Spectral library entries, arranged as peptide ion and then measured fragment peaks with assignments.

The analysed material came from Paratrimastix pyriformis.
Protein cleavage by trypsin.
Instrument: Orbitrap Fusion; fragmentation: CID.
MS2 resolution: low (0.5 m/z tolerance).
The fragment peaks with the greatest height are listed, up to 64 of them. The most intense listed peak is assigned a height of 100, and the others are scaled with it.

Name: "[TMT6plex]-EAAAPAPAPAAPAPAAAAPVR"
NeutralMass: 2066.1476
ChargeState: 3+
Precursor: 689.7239
x: [240.2, 241.2, 335.3, 337.2, 338.2, 371.0, 376.8, 380.3, 408.3, 409.3, 419.4, 442.3, 446.0, 455.0, 461.0, 496.5, 501.3, 503.5, 505.4, 513.3, 530.2, 539.0, 540.2, 572.3, 573.3, 574.5, 576.3, 580.6, 584.3, 623.1, 658.3, 658.9, 664.7, 739.6, 740.4, 741.4, 742.6, 748.3, 749.0, 752.5, 753.5, 778.3, 813.7, 823.5, 849.3, 907.3, 908.5, 909.6, 920.5, 921.7, 991.6, 992.6, 1062.7, 1076.7, 1077.6, 1147.7, 1148.7, 1149.9, 1159.8, 1160.8, 1315.8, 1316.9]
ab: [11, 2, 2, 10, 2, 7, 11, 1, 14, 3, 13, 4, 2, 23, 23, 7, 2, 13, 2, 2, 2, 59, 2, 15, 5, 100, 4, 91, 2, 3, 4, 2, 40, 2, 46, 17, 3, 1, 2, 13, 6, 1, 4, 2, 4, 1, 54, 36, 85, 71, 6, 4, 2, 2, 2, 9, 7, 1, 9, 9, 1, 1]
assignment: [null, null, null, null, null, null, "y8++", null, null, null, "b7++", "y4+", null, "b8++", "y10++", "y11++", "b3+", "b9++", null, "y5+", null, "b10++", null, "b4+", "b4+ isotope", "b11++", null, "y13++", "y6+", "b12++", "b13++", null, "y15++", null, "b6+", "b6+ isotope", null, null, null, "y8+", "y8+ isotope", null, "b17++", "y9+", null, null, "b8+", "b8+ isotope", "y10+", null, "y11+", "y11+ isotope", "y12+", "b10+", "b10+ isotope", "b11+", "b11+ isotope", null, "y13+", null, "b13+", null]
Probability: 0.99